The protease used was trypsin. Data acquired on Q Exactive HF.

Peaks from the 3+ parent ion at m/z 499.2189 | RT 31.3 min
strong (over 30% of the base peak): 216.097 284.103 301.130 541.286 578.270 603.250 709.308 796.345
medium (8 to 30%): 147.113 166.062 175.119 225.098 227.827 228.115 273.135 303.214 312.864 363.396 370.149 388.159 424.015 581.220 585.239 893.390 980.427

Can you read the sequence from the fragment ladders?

The precursor sits at m/z 499.2189 with charge 3+, so the neutral mass is 1494.635 Da.

y fragments, read from the C-terminus, starting with one water and one proton (19.018):
y1 147.113: +128.095 = K
y2 303.214: +156.101 = R
y4 578.270: +275.056 = a gap that could be C(+57.02) + D
y5 709.308: +131.038 = M
y6 796.345: +87.037 = S
y7 893.390: +97.045 = P
y8 980.427: +87.037 = S
Last y ion to MH+: 515.22 = a gap that this step does not resolve

b series, reading in from the N-terminus, initial value a proton (1.007):
b2 301.130: +300.123 = a gap that could be H + Y, or N + W
b3 388.159: +87.029 = S
b5 603.250: +215.091 = a gap that could be N + T, or Q + S

Joining the ladders at b 388.159 and y 980.427: 128.06 = Q

Combined: [300.123 Da]SQSPSM[275.056 Da]RK. These steps give only the mass of each gap.

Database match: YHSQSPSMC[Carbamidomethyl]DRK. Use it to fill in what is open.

300.123 = YH (calculated 300.122)
275.056 = C[Carbamidomethyl]D (calculated 275.058)
Total: 1494.634 Da calculated, 1494.635 Da from the precursor.

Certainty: almost certain
Peak assignments:
y1	147.113
y2	303.214
y4	578.270
y5	709.308
y6	796.345
y7	893.390
y8	980.427
b2	301.130
b3	388.159
b5	603.250
b3-H2O	370.149
b5-H2O	585.239
a2	273.135
int. SQ	216.097
int. HS	225.098